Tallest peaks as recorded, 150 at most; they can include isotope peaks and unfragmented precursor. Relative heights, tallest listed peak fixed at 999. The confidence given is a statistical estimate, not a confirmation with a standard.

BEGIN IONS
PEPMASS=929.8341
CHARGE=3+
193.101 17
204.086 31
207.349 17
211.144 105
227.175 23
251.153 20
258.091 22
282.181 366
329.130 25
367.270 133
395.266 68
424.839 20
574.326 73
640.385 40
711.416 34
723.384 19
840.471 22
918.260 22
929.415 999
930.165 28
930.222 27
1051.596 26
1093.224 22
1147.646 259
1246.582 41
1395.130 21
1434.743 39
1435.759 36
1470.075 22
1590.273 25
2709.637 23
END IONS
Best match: LPALPC[Carbamidomethyl]APPSVHLSAEPPLEAPGTPLR
Conf.: strong, 90%
Chemical formula: C126H203N33O36S
Theoretical neutral mass: 2786.4789 Da
Intensity explained: 45%
Bond coverage: 8 of 26
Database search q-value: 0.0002
Protein: Immunoglobulin superfamily containing leucine-rich repeat protein 2 (ISLR2, Q6UXK2)
Residues: 225-251
Taxon: Homo sapiens
Measured neutral mass: 2786.480 Da
Residues whose order the peaks leave open: L1-P2, P5-A7, P8-L13, S14-E16, P17-E20, P22-R27
Interpreted peaks:
282.181 b(3)
1147.646 y(11)
367.270 a(4)
211.144 b(2)
574.326 y(11) 2+
395.266 b(4)
640.385 y(6)
1434.743 y(14)
711.416 y(7)
329.130 internal-PC[Carbamidomethyl]A
258.091 internal-PC[Carbamidomethyl]
723.384 b(7)

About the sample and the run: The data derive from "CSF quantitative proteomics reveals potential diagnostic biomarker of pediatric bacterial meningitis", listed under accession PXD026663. organism=Homo sapiens. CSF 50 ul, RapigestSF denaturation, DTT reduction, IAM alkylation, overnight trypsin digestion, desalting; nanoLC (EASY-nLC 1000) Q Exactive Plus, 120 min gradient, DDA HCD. Experimental condition: material: cerebrospinal fluid. The digesting enzyme was trypsin. Charge deconvolution was applied to those fragments whose charge was readable.